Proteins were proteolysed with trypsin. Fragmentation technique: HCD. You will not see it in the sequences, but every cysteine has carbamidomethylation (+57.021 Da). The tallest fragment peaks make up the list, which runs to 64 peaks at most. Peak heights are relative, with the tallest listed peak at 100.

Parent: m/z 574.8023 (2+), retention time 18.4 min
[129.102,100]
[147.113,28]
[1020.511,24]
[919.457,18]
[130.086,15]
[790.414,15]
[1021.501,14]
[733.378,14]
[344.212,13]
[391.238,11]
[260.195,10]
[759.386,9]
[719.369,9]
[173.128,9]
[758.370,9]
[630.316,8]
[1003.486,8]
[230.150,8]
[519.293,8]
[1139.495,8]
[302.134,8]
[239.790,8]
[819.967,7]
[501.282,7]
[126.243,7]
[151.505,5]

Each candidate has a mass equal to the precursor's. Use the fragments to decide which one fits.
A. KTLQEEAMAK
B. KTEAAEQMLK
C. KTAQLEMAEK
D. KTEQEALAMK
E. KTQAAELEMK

B; KTEAAEQMLK. Matched b and y ions stand at 4 for A, 11 for B, 4 for C, 5 for D and 4 for E.

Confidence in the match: almost certain
Peak identities:
- 129.102: y1-H2O
- 130.086: y1-NH3
- 147.113: y1
- 230.150: b2
- 260.195: y2
- 302.134: internal-TEA
- 391.238: y3
- 501.282: y4-H2O
- 519.293: y4
- 630.316: b6
- 719.369: y6
- 758.370: b7
- 790.414: y7
- 919.457: y8
- 1003.486: y9-NH3
- 1020.511: y9